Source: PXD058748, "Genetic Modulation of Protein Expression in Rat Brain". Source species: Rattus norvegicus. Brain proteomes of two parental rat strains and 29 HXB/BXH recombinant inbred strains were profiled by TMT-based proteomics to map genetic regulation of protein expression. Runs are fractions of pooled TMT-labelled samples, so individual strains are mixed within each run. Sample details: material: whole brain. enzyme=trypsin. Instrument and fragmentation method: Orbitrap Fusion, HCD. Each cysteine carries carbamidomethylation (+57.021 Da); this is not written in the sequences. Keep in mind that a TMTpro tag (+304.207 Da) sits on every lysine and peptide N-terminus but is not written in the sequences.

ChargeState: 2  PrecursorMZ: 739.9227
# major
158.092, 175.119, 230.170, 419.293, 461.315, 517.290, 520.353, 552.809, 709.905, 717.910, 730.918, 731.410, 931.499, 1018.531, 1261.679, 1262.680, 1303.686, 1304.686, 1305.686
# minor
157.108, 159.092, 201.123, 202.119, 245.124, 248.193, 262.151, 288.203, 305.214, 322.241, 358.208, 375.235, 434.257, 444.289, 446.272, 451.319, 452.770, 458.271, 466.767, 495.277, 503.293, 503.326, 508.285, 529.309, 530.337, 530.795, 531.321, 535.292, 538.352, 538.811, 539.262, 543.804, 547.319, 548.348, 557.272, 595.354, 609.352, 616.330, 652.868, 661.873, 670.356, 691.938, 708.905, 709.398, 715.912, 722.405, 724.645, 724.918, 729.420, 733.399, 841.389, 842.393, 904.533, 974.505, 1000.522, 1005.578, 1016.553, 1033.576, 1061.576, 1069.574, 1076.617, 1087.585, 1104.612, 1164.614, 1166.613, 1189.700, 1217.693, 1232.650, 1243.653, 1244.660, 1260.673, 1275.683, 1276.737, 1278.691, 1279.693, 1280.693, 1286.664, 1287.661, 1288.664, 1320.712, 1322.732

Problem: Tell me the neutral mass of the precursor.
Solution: 1477.831 Da, obtained as 2 × (m/z − 1.00728).

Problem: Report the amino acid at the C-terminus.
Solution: R, arginine.

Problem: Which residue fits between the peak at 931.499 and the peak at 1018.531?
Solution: A residue mass of 87.032, that of serine (S), matches the observed gap of 87.032.

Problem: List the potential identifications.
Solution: RSPTWTALSR
Match confidence: near certain

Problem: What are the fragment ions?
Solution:
731.410: precursor-NH3^2
175.119: y1
1018.531: y9
461.315: b1
552.809: b7^2
931.499: y8
730.918: precursor-H2O^2
517.290: b6^2
158.092: y1-NH3
520.353: a2
245.124: y2-NH3
609.352: b8^2
262.151: y2
1076.617: a7
1189.700: a8
729.420: b4-NH3
446.272: y4
1104.612: b7
305.214: tag ion
508.285: b6-H2O^2
531.321: b2-NH3
157.108: y1-H2O
159.092: imm W
1000.522: y9-H2O
1087.585: b7-NH3
733.399: y6
1033.576: b6
543.804: b7-H2O^2
1016.553: b6-NH3
548.348: b2
375.235: y3
652.868: b9^2
466.767: b5^2
529.309: y5-H2O
530.337: b2-H2O
547.319: y5
670.356: int(PTWTAL)
1005.578: a6
201.123: int(LS)
557.272: int(PTWTA)
358.208: y3-NH3
1217.693: b8